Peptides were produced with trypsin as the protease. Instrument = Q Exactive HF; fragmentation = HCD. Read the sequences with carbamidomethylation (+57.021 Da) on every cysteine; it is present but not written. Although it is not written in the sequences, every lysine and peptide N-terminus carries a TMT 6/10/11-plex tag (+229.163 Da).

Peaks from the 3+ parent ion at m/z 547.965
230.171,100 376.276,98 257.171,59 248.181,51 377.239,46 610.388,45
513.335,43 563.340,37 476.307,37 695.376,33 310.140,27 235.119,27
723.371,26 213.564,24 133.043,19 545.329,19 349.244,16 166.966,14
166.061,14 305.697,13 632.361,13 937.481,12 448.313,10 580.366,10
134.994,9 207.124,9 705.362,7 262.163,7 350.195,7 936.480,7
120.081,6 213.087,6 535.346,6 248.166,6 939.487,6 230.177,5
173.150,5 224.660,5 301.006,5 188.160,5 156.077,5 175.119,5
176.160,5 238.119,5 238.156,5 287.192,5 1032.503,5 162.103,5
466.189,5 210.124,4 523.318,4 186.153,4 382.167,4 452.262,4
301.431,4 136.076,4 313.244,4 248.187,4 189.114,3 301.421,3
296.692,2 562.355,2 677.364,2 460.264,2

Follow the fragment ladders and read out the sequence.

The precursor is at m/z 547.965, its charge is 3+, and its neutral mass is 1640.873 Da.

From a start of water plus a proton (19.018), the y ions read from the C-terminal end:
y1 376.276: +357.258 = K(+229.16)
y2 513.335: +137.059 = H
y3 610.388: +97.053 = P
From the end of the y ladder to the whole peptide (MH+): 1031.49 = residues not identified by this step

b-ion series, N-terminus onward, starting at 1.007 (a proton):
b1 377.239: +376.232 = F with the terminal +229.16
b2 476.307: +99.068 = V
b3 563.340: +87.033 = S
b4 723.371: +160.031 = C(+57.02)
b 1032.503: +309.132 = residues not identified by this step
From the end of the b ladder to the whole peptide (MH+, less water): 591.37 = residues not identified by this step

Partial sequence: FVSC(309.132 Da)PHK.

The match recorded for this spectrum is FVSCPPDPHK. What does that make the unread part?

PPD accounts for the 309.132 gap (calc. 309.132).
The whole peptide comes to 1640.875 Da, against 1640.873 measured.

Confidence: very strong, 99%
Fragment matches: 376.276 [y(1)], 513.335 [y(2)], 257.171 [y(2)++], 610.388 [y(3)], 305.697 [y(3)++], 460.264 [y(6)++], 377.239 [b(1)], 476.307 [b(2)], 563.340 [b(3)], 723.371 [b(4)], 1032.503 [b(7)], 545.329 [b(3)-H2O], 705.362 [b(4)-H2O], 349.244 [a(1)], 448.313 [a(2)], 535.346 [a(3)], 695.376 [a(4)], 207.124 [internal PH-CO], 213.087 [internal PD], 235.119 [internal PH], 310.140 [internal PPD], 120.081 [F immonium], 133.043 [C(cam) immonium], 230.171 [whole tag]